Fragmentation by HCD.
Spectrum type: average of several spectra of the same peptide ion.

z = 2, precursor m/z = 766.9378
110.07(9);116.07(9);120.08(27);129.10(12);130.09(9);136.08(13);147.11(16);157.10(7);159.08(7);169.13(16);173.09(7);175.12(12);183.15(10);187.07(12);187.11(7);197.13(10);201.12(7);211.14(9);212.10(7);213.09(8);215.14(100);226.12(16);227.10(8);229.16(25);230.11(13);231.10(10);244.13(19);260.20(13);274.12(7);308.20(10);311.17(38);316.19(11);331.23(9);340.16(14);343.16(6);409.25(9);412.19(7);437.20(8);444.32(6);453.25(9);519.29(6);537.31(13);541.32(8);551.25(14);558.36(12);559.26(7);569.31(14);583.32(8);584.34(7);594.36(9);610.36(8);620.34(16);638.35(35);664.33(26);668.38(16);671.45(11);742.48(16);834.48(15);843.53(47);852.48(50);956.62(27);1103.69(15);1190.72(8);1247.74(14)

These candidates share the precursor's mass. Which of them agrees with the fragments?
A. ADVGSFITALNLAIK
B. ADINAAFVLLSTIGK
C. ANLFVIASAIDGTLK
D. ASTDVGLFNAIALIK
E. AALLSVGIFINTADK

A
The b and y ions that match come to 14 for A, 2 for B, 2 for C, 5 for D and 1 for E.

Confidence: very high, 99%
Peak labels: 843.53 y8, 956.62 y9, 120.08 immonium F, 244.13 internal VGS, 147.11 y1, 226.12 internal VGS-H2O, 742.48 y7, 1103.69 y10, 1247.74 y12, 260.20 y2, 129.10 y1-H2O, 187.07 b2, 558.36 y5, 671.45 y6, 331.23 y3, 130.09 y1-NH3, 1190.72 y11, 559.26 b6-H2O, 159.08 a2, 412.19 b5-H2O, 444.32 y4, 343.16 b4